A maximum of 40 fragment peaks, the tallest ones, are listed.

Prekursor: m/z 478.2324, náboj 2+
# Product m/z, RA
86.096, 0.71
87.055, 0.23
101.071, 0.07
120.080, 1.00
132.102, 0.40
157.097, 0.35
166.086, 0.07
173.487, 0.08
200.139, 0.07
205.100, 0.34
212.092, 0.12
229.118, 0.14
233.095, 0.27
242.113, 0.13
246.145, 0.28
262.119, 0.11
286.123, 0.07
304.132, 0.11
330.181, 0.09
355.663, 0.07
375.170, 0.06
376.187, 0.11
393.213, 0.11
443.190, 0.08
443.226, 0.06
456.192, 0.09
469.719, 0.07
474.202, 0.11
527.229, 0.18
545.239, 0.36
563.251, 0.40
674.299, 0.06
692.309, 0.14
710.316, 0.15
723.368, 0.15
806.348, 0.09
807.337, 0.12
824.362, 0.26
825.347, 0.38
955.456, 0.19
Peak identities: 120.080 is immonium F, 86.096 is immonium L/I, 563.251 is b6, 132.102 is y1, 545.239 is b6-H2O, 205.100 is a2, 246.145 is y2, 233.095 is b2, 824.362 is b8, 87.055 is immonium N, 955.456 is p, 723.368 is y7, 710.316 is b7, 692.309 is b7-H2O, 229.118 is y2-NH3, 807.337 is b8-NH3, 376.187 is y3-NH3, 393.213 is y3, 304.132 is b3, 474.202 is b5-H2O, 262.119 is internal FN, 806.348 is b8-H2O, 469.719 is p-NH3^2, 286.123 is b3-H2O
Candidate peptides:
1) TMASTAFNL - 99%
Modified residues: none | Error: +2.3 ppm | Share of listed intensity explained: 75% | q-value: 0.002 | Protein's organism: Homo sapiens | Precursor neutral mass: 954.450 Da | Order taken from the database: T1-M2, S4-A6

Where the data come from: The sample originates from Homo sapiens. Recorded for this sample: run type: fraction series; strain: SK-N-MC expressing HLA-A*02:01; material: cells; health: Ewing sarcoma; treatment: untreated; extract: HLA class I peptides (bb7.2 immunoprecipitation); fraction: 3. No protease was used to prepare these peptides. Tandem mass spectra were obtained on Orbitrap Fusion.